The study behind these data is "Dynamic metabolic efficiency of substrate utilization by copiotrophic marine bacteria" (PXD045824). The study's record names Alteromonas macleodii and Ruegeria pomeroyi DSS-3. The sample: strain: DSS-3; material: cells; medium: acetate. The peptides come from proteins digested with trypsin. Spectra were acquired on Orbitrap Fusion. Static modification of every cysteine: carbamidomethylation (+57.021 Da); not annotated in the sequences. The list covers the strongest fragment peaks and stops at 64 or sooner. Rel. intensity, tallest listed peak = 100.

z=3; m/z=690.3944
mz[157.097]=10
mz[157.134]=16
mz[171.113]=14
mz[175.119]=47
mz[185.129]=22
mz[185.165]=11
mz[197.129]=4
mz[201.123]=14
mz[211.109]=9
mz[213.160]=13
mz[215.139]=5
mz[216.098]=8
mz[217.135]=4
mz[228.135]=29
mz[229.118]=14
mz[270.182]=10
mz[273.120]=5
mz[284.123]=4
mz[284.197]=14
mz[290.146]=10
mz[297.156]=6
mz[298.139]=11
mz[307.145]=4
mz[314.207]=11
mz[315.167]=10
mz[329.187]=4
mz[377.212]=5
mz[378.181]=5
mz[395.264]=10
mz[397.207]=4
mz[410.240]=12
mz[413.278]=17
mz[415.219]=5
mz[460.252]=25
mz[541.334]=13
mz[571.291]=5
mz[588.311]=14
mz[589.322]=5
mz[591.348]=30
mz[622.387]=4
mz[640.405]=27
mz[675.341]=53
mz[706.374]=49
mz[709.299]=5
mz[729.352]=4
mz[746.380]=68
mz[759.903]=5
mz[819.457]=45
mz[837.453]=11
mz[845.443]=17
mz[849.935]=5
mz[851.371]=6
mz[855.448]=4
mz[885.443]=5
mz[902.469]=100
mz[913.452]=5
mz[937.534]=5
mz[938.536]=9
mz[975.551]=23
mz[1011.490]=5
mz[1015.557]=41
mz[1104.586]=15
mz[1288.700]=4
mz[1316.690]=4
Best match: VQSLLVIDSVLGVASQGIDR [0.90]
Mods: none | Elemental formula: C90H157N25O30 | Calculated monoisotopic mass: 2068.1528 Da | Intensity explained: 66% | Bond coverage: 14 of 19 | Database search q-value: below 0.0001 | Protein: DUF2948 domain-containing protein (SPOA0138, Q5LL89) | Position in protein: 75-94 | Taxon: Ruegeria pomeroyi | Order taken from the database: V1-Q2, D8-V10, G17-I18
Identified fragments:
mz[157.097]=10 = int GV
mz[157.134]=16 = ?
mz[171.113]=14 = int LG
mz[175.119]=47 = y(1)
mz[185.129]=22 = ?
mz[185.165]=11 = int LV-CO
mz[197.129]=4 = ?
mz[201.123]=14 = int SL
mz[211.109]=9 = b(2)-NH3
mz[213.160]=13 = int LV
mz[215.139]=5 = ?
mz[216.098]=8 = int QS
mz[217.135]=4 = ?
mz[228.135]=29 = b(2)
mz[229.118]=14 = int ID
mz[270.182]=10 = int VLG
mz[273.120]=5 = y(2)-NH3
mz[284.123]=4 = ?
mz[284.197]=14 = ?
mz[290.146]=10 = y(2)
mz[297.156]=6 = b(3)-H2O
mz[298.139]=11 = b(3)-NH3
mz[307.145]=4 = ?
mz[314.207]=11 = int SLL
mz[315.167]=10 = b(3)
mz[329.187]=4 = ?
mz[377.212]=5 = ?
mz[378.181]=5 = ?
mz[395.264]=10 = ?
mz[397.207]=4 = ?
mz[410.240]=12 = b(4)-H2O
mz[413.278]=17 = int SLLV
mz[415.219]=5 = int VIDS
mz[460.252]=25 = y(4)
mz[541.334]=13 = b(5)
mz[571.291]=5 = ?
mz[588.311]=14 = y(5)
mz[589.322]=5 = ?
mz[591.348]=30 = ?
mz[622.387]=4 = b(6)-H2O
mz[640.405]=27 = b(6)
mz[675.341]=53 = y(6)
mz[706.374]=49 = ?
mz[709.299]=5 = ?
mz[729.352]=4 = y(7)-NH3
mz[746.380]=68 = y(7)
mz[759.903]=5 = ?
mz[819.457]=45 = ?
mz[837.453]=11 = ?
mz[845.443]=17 = y(8)
mz[849.935]=5 = ?
mz[851.371]=6 = ?
mz[855.448]=4 = ?
mz[885.443]=5 = y(9)-NH3
mz[902.469]=100 = y(9)
mz[913.452]=5 = ?
mz[937.534]=5 = b(9)-H2O
mz[938.536]=9 = ?
mz[975.551]=23 = ?
mz[1011.490]=5 = ?
mz[1015.557]=41 = y(10)
mz[1104.586]=15 = ?
mz[1288.700]=4 = ?
mz[1316.690]=4 = y(13)
Probably co-isolated: ALVAAQETALEGVIDTLTTR, charge 3, m/z 691.38; its peaks: b(2) 185.129; b(3) 284.197; y(3) 377.212; y(5) 591.348; y(6) 706.374; y(7) 819.457; y(9) 975.551; y(10) 1104.586